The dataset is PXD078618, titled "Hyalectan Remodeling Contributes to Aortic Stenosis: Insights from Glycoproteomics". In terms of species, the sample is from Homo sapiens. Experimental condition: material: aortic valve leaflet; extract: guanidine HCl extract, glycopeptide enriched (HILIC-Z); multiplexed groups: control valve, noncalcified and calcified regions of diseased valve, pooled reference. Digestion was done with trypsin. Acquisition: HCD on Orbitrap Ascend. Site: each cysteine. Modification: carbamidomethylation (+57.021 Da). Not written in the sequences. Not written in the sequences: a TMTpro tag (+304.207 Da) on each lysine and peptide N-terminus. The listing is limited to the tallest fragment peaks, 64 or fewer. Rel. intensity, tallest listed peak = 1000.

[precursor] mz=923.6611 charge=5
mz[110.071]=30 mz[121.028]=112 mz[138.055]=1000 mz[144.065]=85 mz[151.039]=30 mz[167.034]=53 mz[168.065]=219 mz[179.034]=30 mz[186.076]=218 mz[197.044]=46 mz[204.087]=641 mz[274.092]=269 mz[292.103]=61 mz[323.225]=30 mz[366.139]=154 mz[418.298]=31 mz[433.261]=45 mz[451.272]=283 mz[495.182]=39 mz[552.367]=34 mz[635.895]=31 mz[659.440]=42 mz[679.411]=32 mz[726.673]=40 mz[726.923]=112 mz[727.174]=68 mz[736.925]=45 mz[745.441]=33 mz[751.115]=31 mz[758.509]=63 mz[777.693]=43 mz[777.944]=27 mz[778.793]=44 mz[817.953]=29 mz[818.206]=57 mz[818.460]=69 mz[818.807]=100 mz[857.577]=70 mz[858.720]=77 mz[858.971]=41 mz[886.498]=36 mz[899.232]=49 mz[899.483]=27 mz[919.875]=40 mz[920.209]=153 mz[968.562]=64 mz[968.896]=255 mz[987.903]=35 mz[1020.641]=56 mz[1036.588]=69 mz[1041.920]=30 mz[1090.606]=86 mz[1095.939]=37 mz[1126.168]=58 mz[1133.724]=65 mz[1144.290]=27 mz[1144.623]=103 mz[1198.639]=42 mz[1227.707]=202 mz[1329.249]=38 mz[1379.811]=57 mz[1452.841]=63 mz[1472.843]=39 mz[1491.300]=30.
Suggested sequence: none found
Observed mass: 4613.269 Da